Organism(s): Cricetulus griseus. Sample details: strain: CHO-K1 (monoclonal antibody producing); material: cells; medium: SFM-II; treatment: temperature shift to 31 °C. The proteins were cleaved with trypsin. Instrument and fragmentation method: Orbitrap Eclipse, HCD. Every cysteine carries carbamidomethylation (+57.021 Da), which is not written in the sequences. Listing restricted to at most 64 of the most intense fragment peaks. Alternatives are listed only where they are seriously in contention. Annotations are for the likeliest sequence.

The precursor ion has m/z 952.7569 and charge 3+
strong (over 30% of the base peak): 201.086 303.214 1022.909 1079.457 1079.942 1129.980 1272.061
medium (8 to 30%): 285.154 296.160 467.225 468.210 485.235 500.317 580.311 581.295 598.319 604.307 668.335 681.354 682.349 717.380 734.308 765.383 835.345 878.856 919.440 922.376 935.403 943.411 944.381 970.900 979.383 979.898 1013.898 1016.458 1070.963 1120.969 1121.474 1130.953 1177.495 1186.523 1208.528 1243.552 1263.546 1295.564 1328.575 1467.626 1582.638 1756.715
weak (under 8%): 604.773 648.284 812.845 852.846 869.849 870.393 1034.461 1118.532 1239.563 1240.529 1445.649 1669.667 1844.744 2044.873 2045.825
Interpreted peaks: y2+ at 303.214 | y5+ at 604.307 | y6+ at 717.380 | y8+ at 919.440 | y9+ at 1034.461 | y11+ at 1208.528 | y11++ at 604.773 | y12+ at 1295.564 | y12++ at 648.284 | y14+ at 1467.626 | y14++ at 734.308 | y15+ at 1582.638 | y16+ at 1669.667 | y16++ at 835.345 | y17+ at 1756.715 | y17++ at 878.856 | y18++ at 922.376 | y19++ at 979.383 | y20++ at 1022.909 | y21++ at 1079.457 | y22++ at 1129.980 | y23++ at 1186.523 | y24++ at 1243.552 | y25++ at 1272.061 | y26++ at 1328.575 | b2+ at 201.086 | b5+ at 485.235 | b6+ at 598.319 | y9-H2O+ at 1016.458 | y17-H2O++ at 869.849 | y19-NH3++ at 970.900 | y20-H2O++ at 1013.898 | y22-H2O++ at 1120.969 | y22-NH3++ at 1121.474 | y23-H2O++ at 1177.495 | y25-NH3++ at 1263.546 | b3-H2O+ at 296.160 | b5-H2O+ at 467.225 | b5-NH3+ at 468.210 | b6-H2O+ at 580.311 | b6-NH3+ at 581.295 | b7-H2O+ at 681.354 | b7-NH3+ at 682.349 | int LGN at 285.154
ID: EALGNLTISNSSSDGDSSSDSDIGEDKR
P(correct): 99%
Formula: C111H182N34O54
Error: -1.8 ppm
Explained intensity: 80%
Backbone bonds with an ion: 20 of 27
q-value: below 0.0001
Neutral mass: 2855.249 Da
Stretches of unproven order: E1-A2, G15-D16, S21-D22, G24-D26, K27-R28